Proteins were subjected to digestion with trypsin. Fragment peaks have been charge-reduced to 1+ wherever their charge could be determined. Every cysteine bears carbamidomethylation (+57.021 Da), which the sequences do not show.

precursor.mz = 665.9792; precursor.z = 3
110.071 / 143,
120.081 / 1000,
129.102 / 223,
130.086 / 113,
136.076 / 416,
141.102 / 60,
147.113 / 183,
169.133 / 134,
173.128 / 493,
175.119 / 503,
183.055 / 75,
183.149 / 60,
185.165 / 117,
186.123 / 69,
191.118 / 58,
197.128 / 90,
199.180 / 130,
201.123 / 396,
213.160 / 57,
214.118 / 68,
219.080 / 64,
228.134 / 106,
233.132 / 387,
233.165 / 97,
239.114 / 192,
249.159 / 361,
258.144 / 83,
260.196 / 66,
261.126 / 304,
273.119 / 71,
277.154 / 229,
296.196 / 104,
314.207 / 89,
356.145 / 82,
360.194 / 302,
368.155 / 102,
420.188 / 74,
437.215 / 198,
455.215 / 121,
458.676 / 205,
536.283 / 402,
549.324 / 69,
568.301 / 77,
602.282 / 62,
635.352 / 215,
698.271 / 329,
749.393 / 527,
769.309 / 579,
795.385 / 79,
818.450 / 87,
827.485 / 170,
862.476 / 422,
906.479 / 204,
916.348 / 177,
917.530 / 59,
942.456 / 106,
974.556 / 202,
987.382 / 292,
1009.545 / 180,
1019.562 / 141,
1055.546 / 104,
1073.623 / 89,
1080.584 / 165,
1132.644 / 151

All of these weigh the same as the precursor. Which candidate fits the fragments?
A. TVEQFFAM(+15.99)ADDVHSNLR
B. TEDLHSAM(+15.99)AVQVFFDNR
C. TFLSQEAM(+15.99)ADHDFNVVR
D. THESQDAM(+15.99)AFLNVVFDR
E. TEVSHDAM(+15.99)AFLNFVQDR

Answer: D, THESQDAM(+15.99)AFLNVVFDR. Matches (b and y ions) = 2 for A, 1 for B, 2 for C, 15 for D and 1 for E.

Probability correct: 0.99
Explained peaks: imm. H 110.071, imm. F 120.081, y1 175.119, internal NV-CO 186.123, internal NV 214.118, internal AM(+15.99) 219.080, internal LN 228.134, b2 239.114, y2-NH3 273.119, b3 368.155, y3-NH3 420.188, y3 437.215, b8++ 458.676, y4 536.283, y5 635.352, b6 698.271, y6 749.393, b7 769.309, y7 862.476, b8 916.348, b9 987.382, y8 1009.545, y9 1080.584